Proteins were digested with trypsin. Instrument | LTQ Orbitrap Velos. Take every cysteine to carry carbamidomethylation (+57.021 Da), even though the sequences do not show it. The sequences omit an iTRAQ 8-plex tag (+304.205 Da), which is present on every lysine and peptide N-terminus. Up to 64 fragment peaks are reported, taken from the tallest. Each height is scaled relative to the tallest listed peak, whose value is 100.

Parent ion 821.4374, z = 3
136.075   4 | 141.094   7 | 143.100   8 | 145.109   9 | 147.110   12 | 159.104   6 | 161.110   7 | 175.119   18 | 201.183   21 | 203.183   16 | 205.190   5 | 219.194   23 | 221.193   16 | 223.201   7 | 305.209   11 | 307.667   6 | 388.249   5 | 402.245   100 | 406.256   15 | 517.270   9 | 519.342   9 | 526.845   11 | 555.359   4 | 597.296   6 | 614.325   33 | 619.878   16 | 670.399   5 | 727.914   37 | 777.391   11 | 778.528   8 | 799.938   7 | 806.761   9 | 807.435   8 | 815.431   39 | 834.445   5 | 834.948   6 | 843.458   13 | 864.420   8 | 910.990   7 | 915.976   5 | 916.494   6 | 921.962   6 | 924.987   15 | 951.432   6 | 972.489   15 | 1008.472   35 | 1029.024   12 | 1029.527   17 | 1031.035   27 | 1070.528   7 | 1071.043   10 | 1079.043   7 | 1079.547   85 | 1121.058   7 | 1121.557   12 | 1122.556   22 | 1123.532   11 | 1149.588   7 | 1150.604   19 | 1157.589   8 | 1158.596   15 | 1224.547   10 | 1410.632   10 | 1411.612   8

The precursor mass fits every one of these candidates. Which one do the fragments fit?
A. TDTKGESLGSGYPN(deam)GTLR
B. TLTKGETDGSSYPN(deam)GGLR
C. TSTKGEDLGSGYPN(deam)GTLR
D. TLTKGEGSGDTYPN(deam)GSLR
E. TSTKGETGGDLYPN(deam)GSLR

B

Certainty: confident
Fragment annotation: 402.245 [y4]; 1079.547 [b16-NH3 2+]; 815.431 [precursor-H2O 3+]; 727.914 [b8 2+]; 1008.472 [y10]; 614.325 [y6]; 1031.035 [b14 2+]; 175.119 [y1]; 1029.527 [y17 2+ isotope]; 619.878 [b6 2+]; 406.256 [b1]; 924.987 [b12 2+]; 972.489 [y16 2+]; 843.458 [b11 2+]; 1029.024 [y17 2+]; 526.845 [b4 2+]; 777.391 [y7]; 1410.632 [y14]; 1224.547 [y12]; 519.342 [b2]; 517.270 [y5]; 864.420 [y8]; 1079.043 [b16-H2O 2+]; 799.938 [b10 2+]; 834.948 [b11-NH3 2+]; 921.962 [y15 2+]; 307.667 [y6 2+]; 916.494 [b12-NH3 2+]; 597.296 [y6-NH3]; 915.976 [b12-H2O 2+]; 670.399 [b7 2+]; 834.445 [b11-H2O 2+]; 136.075 [immonium Y]; 555.359 [b5 2+]